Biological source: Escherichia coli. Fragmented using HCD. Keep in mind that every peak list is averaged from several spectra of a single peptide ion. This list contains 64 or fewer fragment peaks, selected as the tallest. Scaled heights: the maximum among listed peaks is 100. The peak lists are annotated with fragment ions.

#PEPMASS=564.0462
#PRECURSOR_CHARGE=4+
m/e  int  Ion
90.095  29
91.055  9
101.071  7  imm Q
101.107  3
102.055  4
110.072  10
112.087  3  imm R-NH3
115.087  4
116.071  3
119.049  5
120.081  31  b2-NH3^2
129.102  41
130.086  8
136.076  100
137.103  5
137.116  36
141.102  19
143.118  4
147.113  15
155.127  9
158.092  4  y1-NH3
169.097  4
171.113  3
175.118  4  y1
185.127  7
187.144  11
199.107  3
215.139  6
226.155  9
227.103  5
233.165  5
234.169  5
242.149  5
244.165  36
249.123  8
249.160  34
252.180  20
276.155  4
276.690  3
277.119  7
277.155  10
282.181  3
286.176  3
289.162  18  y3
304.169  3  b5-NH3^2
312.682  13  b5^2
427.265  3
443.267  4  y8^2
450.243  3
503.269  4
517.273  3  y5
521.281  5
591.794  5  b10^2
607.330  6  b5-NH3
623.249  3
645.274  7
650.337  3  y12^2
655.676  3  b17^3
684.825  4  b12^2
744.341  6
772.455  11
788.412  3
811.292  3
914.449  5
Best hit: RVRPDMAQNNADRLVIDGGR
Confidence: highly likely, 90%
Mods: none; Monoisotopic mass: 2252.1556 Da; Matched intensity: 17%; Bond coverage: 7 of 19; Protein match: Antigen 43 (flu, P39180)